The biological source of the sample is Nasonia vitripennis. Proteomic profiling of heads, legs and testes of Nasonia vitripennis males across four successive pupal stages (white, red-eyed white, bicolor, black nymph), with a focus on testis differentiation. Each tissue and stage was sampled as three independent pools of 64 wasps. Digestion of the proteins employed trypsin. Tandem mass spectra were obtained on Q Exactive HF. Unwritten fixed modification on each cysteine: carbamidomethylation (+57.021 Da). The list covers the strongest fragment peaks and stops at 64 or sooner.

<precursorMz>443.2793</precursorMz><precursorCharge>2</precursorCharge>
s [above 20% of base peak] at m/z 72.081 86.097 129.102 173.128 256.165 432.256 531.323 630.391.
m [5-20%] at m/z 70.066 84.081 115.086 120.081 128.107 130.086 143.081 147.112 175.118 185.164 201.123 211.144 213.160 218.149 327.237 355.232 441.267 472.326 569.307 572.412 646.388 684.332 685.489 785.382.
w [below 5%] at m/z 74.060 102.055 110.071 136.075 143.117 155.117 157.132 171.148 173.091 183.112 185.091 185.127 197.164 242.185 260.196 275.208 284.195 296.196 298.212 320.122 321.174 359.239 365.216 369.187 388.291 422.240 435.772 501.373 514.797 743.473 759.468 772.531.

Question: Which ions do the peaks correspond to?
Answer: 175.118 [y1]; 432.256 [y4]; 531.323 [y5]; 630.391 [y6]; 743.473 [y7]; 143.081 [b2]; 256.165 [b3]; 355.232 [b4]; 115.086 [a2]; 327.237 [a4]; 157.132 [AL-CO internal]; 173.128 [SL-CO internal]; 183.112 [SL-H2O internal]; 185.127 [AL internal]; 185.164 [LV-CO internal]; 201.123 [SL internal]; 213.160 [LV internal]; 284.195 [ALV internal]; 72.081 [imm. V]; 86.097 [imm. L/I]

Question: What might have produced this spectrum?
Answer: AALVVGSLR
Confidence: high, 99%
Competing matches: -